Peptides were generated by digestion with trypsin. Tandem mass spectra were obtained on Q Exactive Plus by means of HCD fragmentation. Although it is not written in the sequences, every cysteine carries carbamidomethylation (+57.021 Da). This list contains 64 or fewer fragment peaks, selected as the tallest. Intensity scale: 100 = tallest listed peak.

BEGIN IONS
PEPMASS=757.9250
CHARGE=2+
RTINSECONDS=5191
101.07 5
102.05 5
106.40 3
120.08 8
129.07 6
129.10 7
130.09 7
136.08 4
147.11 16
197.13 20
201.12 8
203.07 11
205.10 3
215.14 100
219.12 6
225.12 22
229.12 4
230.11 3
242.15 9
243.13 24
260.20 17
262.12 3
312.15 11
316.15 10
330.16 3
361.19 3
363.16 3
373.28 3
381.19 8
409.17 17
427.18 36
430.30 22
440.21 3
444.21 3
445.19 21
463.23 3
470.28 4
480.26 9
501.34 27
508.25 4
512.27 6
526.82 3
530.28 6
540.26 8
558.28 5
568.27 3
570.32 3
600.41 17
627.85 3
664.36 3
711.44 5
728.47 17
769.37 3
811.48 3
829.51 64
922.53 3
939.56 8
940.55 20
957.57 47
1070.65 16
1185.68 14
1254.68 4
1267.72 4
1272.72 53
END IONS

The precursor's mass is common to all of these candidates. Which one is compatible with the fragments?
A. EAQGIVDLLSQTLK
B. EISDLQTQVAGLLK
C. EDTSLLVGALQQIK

EISDLQTQVAGLLK (B). Tally of matched b and y ions: 2 for A, 16 for B and 2 for C.

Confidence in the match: very strong, 99%
Annotated peaks: 147.11 -> y1 | 260.20 -> y2 | 373.28 -> y3 | 430.30 -> y4 | 501.34 -> y5 | 600.41 -> y6 | 728.47 -> y7 | 829.51 -> y8 | 957.57 -> y9 | 1070.65 -> y10 | 1185.68 -> y11 | 1272.72 -> y12 | 243.13 -> b2 | 330.16 -> b3 | 445.19 -> b4 | 558.28 -> b5 | 129.10 -> y1-18 | 130.09 -> y1-17 | 711.44 -> y7-17 | 939.56 -> y9-18 | 940.55 -> y9-17 | 470.28 -> y9-18^2 | 526.82 -> y10-18^2 | 627.85 -> y12-18^2 | 225.12 -> b2-18 | 312.15 -> b3-18 | 427.18 -> b4-18 | 540.26 -> b5-18 | 769.37 -> b7-18 | 102.05 -> a1 | 215.14 -> a2 | 530.28 -> a5 | 129.07 -> int AG | 201.12 -> int IS | 203.07 -> int SD | 229.12 -> int DL | 230.11 -> int QT | 242.15 -> int LQ | 316.15 -> int ISD | 444.21 -> int SDLQ | 101.07 -> imm. Q